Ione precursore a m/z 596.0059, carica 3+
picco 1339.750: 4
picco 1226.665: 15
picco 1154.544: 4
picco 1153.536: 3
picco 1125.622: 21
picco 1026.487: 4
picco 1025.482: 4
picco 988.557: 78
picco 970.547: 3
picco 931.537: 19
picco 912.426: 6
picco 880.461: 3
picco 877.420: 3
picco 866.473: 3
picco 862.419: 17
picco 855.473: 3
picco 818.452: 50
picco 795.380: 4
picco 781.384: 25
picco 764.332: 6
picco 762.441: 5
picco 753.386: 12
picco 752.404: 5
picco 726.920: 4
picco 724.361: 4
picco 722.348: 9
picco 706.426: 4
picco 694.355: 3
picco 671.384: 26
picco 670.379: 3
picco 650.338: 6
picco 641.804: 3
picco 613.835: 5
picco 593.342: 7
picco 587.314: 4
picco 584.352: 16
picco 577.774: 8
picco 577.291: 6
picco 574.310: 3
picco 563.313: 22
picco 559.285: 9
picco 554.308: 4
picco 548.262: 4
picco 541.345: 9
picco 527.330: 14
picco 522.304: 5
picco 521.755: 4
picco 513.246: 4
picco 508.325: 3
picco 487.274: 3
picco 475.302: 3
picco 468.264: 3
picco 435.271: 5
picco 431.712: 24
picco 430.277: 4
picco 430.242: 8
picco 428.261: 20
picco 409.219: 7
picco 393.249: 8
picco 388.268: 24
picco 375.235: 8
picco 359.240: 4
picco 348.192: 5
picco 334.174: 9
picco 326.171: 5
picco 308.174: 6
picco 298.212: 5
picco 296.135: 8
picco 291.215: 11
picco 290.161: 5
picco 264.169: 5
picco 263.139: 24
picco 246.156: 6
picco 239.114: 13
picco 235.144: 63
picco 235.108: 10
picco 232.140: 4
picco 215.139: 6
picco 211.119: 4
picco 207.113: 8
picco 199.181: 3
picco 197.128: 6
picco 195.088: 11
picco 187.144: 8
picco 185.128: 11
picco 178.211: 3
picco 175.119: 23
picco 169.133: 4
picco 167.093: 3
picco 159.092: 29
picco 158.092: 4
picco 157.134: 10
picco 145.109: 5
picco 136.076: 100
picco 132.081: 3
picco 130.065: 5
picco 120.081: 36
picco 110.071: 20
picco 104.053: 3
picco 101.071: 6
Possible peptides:
1) VYAILTHGIFSGPAIAR (secure, 99%)
Chemical formula: C84H132N22O21; Calculated monoisotopic mass: 1784.9937 Da; Share of listed intensity explained: 65%; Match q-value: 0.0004; Protein match: ribose-phosphate diphosphokinase (Prps1l1, Q32M04); Location: 244-260; Species: Mus musculus; Precursor neutral mass: 1784.996 Da; Residues the ladder does not order: V1-Y2
Matched peaks: 110.07 = imm(H); 120.08 = imm(F); 136.08 = imm(Y); 157.13 = int AI-CO; 158.09 = y1-NH3; 167.09 = int HG-CO; 175.12 = y1; 185.13 = int AI; 187.14 = int LT-CO; 195.09 = int HG; 197.13 = int LT-H2O; 207.11 = int YA-CO; 211.12 = int TH-CO; 215.14 = int LT; 235.11 = int YA; 235.14 = a2; 239.11 = int TH; 246.16 = y2; 263.14 = b2; 264.17 = y5++; 296.14 = int THG; 298.21 = int AIL; 308.17 = int HGI; 334.17 = b3; 348.19 = int YAI; 359.24 = y3; 409.22 = int LTHG; 430.28 = y4; 527.33 = y5; 554.31 = y11-H2O++; 563.31 = y11++; 584.35 = y6; 613.84 = y12++; 670.38 = y13++; 671.38 = y7; 726.92 = y14++; 762.44 = y15++; 818.45 = y8; 855.47 = b8; 931.54 = y9; 970.55 = y10-H2O; 988.56 = y10; 1125.62 = y11; 1226.67 = y12; 1339.75 = y13

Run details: Species: Mus musculus. Cleavage enzyme: trypsin. Measured on Q Exactive.